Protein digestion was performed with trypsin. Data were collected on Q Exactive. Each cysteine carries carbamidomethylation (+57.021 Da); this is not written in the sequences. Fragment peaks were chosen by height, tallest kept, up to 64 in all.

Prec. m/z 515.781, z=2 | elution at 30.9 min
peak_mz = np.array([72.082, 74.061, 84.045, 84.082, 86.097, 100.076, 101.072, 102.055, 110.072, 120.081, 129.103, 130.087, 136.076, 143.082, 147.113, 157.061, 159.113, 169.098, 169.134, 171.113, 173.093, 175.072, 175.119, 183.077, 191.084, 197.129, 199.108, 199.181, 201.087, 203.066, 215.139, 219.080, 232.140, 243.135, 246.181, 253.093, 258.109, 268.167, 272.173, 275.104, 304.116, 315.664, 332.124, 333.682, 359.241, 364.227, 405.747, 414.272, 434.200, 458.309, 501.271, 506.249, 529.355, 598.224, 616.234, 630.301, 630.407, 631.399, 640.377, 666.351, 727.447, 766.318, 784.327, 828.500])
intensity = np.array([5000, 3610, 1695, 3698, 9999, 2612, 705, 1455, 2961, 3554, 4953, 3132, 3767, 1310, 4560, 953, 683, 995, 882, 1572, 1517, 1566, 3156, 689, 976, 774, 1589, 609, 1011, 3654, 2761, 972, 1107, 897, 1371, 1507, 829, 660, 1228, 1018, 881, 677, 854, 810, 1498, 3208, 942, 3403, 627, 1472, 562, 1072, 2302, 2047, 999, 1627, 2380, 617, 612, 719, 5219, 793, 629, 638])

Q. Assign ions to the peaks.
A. 175.12 y1 +R; 359.24 y3 +AI; 458.31 y4 +V; 727.45 y7 +PTA; 364.23 y7^2; 828.50 y8 +T; 203.07 b2 +SD; 304.12 b3 +T; 405.75 y8-H2O^2; 175.07 a2; 72.08 imm(V); 74.06 imm(T); 86.10 imm(L/I)

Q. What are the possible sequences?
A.
* SDTPTAVAIR	99%

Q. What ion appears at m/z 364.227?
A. m/z 364.227 corresponds to y7^2, i.e. the last 7 residues (PTAVAIR), charge 2+.